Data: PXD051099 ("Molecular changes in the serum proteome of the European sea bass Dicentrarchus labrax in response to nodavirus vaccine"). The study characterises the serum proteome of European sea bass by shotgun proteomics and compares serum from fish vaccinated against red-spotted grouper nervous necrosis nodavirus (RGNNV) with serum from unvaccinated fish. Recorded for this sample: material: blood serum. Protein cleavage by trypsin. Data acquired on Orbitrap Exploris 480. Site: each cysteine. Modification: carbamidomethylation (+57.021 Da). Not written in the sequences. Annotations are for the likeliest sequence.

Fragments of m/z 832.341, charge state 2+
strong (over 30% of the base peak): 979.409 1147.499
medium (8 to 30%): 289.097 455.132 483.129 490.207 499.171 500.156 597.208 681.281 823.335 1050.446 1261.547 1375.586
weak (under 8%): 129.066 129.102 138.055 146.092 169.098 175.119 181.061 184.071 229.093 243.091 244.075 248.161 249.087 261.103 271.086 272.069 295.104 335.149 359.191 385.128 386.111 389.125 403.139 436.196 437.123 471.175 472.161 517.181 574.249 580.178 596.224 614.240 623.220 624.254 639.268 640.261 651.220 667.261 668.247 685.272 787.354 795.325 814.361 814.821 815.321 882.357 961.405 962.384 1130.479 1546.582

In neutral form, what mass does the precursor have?
Taking the proton mass 1.00728 off the m/z and then multiplying by 2 gives 1662.667 Da.

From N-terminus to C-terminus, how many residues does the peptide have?
Residues: 15.

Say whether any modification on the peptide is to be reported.
The answer is no.

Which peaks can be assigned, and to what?
y1+ (175.119) | y2+ (335.149) | y3+ (436.196) | y5+ (624.254) | y6+ (681.281) | y7+ (795.325) | y8+ (882.357) | y9+ (979.409) | y9++ (490.207) | y10+ (1050.446) | y11+ (1147.499) | y11++ (574.249) | y12+ (1261.547) | y13+ (1375.586) | b2+ (289.097) | b3+ (403.139) | b4+ (517.181) | b5+ (614.240) | b6+ (685.272) | y9-H2O+ (961.405) | y9-NH3+ (962.384) | y11-NH3+ (1130.479) | b2-H2O+ (271.086) | b2-NH3+ (272.069) | b3-H2O+ (385.128) | b3-NH3+ (386.111) | b4-H2O+ (499.171) | b4-NH3+ (500.156) | b5-H2O+ (596.224) | b5-NH3+ (597.208) | b6-H2O+ (667.261) | b6-NH3+ (668.247) | a2+ (261.103) | precursor-H2O++ (823.335) | internal PA (169.098) | internal NN (229.093) | internal CNN (389.125)

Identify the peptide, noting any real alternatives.
1) QCNNPAPSNGGMTCR (confidence 0.99)

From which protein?
Complement component C8 beta chain (A0A8P4GIN7), residues 945 to 959 (other genes whose proteins hold it: 3).

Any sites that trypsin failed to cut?
Count: 0.

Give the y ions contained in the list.
y1, y2, y3, y5, y6, y7, y8, y9, y10, y11, y12 and y13.

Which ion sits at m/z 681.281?
m/z 681.281: y6+, the last 6 residues (GGMTCR), charge 1+.